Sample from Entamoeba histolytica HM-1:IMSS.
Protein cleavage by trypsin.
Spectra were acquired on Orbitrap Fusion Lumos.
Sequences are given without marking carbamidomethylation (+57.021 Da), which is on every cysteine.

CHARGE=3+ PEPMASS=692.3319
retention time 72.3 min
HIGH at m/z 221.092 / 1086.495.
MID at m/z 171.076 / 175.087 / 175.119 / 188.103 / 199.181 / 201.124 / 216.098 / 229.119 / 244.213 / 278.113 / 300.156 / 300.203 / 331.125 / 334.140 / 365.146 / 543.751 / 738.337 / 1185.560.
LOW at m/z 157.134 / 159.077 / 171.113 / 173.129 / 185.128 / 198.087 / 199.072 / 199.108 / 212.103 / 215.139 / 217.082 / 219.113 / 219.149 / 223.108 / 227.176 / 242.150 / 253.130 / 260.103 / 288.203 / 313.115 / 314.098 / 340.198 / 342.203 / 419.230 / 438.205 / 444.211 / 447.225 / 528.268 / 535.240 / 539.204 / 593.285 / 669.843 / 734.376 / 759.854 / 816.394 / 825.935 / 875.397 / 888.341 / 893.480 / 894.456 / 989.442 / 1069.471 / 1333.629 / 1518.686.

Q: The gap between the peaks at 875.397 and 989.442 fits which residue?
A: Observed 114.045, residue mass 114.043, matched to asparagine (N).

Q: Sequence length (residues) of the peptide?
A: It contains 18 residues.

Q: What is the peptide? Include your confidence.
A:
1. NTDIIDAFVPNHSEEAFR: 0.99

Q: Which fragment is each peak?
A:
- y1, 175.119
- y6, 738.337
- y7, 875.397
- y7^2+, 438.205
- y8, 989.442
- y9, 1086.495
- y9^2+, 543.751
- y10, 1185.560
- y10^2+, 593.285
- y13, 1518.686
- y13^2+, 759.854
- y14^2+, 816.394
- b2, 216.098
- b3, 331.125
- b4, 444.211
- y9-NH3, 1069.471
- y9-NH3^2+, 535.240
- b2-H2O, 198.087
- b2-NH3, 199.072
- b3-H2O, 313.115
- b3-NH3, 314.098
- a2, 188.103
- internal II-CO, 199.181
- internal DI-CO, 201.124
- internal PN, 212.103
- internal TD, 217.082
- internal AF, 219.113
- internal II, 227.176
- internal DI, 229.119
- internal IDA, 300.156
- internal DAF, 334.140
- internal DII, 342.203
- internal IDAF, 447.225

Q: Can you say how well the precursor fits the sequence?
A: m/z (calc) = 692.3325; error = -0.8 ppm.

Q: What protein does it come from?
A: Poly(A) polymerase (16.t00038, Q51D88), residues 169 to 186.